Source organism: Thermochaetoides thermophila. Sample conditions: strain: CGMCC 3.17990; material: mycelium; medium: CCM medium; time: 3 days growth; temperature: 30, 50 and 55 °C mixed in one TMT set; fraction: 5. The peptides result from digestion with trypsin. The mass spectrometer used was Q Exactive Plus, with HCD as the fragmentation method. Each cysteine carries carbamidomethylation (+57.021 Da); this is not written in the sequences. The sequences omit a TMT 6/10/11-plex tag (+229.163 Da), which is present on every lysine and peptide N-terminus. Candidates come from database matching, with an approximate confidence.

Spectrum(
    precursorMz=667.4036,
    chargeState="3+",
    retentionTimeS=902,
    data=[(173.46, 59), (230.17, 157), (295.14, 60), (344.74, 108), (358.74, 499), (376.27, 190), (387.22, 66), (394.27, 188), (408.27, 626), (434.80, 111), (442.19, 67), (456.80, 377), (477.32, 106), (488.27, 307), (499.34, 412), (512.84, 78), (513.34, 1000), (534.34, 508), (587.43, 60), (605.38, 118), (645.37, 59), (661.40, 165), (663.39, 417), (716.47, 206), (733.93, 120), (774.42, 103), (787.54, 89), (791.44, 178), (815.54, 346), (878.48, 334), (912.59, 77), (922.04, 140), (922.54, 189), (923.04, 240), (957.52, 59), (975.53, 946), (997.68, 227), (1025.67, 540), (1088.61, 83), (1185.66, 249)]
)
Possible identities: {"KEVPLPSQEGTK": "near certain"}
Formula: C81[13C]12H157N18[15N]3O26
Calculated mass: 1999.1922 Da
Precursor mass error: -1.6 ppm
Explained intensity: 84%
Backbone bonds with an ion: 11 of 11
Ions assigned: {"y1": 376.27, "y2": 477.32, "y3": 534.34, "y4": 663.39, "y5": 791.44, "y6": 878.48, "y7": 975.53, "y7++": 488.27, "y8": 1088.61, "y9": 1185.66, "b1": 587.43, "b2": 716.47, "b2++": 358.74, "b3": 815.54, "b3++": 408.27, "b4": 912.59, "b4++": 456.80, "b5": 1025.67, "b5++": 513.34, "b7++": 605.38, "b9++": 733.93, "y4-H2O": 645.37, "y5-NH3": 774.42, "y5-H2O++": 387.22, "y7-H2O": 957.52, "a3": 787.54, "a5": 997.68, "precursor-H2O+++": 661.40, "internal PSQE": 442.19, "whole tag": 230.17}